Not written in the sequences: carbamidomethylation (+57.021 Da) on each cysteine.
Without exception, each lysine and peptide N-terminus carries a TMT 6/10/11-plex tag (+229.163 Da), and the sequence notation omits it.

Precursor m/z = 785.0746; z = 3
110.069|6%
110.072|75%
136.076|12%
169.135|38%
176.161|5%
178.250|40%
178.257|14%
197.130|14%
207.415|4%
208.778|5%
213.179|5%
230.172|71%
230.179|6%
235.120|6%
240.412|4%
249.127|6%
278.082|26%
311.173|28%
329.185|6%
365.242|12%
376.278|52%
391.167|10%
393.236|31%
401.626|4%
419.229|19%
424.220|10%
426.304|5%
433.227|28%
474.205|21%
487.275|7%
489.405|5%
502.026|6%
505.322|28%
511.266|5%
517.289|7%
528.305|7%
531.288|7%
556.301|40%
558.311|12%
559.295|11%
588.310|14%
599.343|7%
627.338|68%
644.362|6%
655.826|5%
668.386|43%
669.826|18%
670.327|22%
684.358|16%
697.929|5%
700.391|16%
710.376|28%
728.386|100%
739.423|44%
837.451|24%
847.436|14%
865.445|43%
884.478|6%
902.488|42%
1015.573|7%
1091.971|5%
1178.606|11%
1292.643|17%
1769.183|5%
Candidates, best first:
1. YYATHPVNM(+31.99)IYAYEK (prob. 0.90)
PTMs: dioxidation on M9 | Elemental formula: C104[13C]8H163N21[15N]2O30S | Source protein: Alanine--glyoxylate transaminase (Dhaf_4850, B8G0A9) | Species: Desulfitobacterium hafniense | Stretches of unproven order: P6-V7
Annotated peaks:
376.278,y1
505.322,y2
668.386,y3
739.423,y4
902.488,y5
1015.573,y6
1178.606,y7
1292.643,y8
393.236,b1
556.301,b2
627.338,b3
728.386,b4
865.445,b5
433.227,b5++
531.288,b7++
588.310,b8++
669.826,b9++
884.478,y5-H2O
710.376,b4-H2O
847.436,b5-H2O
424.220,b5-H2O++
365.242,a1
528.305,a2
599.343,a3
700.391,a4
837.451,a5
169.135,internal-PV-CO
197.130,internal-PV
235.120,internal-HP
278.082,internal-NM(+31.99)
311.173,internal-PVN
391.167,internal-NM(+31.99)I
474.205,internal-PVNM(+31.99)
110.072,H immonium
136.076,Y immonium
230.172,cleaved tag
670.327,b9++ isotope

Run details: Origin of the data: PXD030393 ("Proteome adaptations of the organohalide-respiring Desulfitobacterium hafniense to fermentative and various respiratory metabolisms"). This sample is of Desulfitobacterium hafniense DCB-2 origin. Recorded for this sample: strain: DCB-2; material: cells; extract: OFF-Gel peptide fraction; fraction: 09. Protein digestion was performed with trypsin. Acquisition details: instrument Orbitrap Fusion Lumos, fragmentation HCD.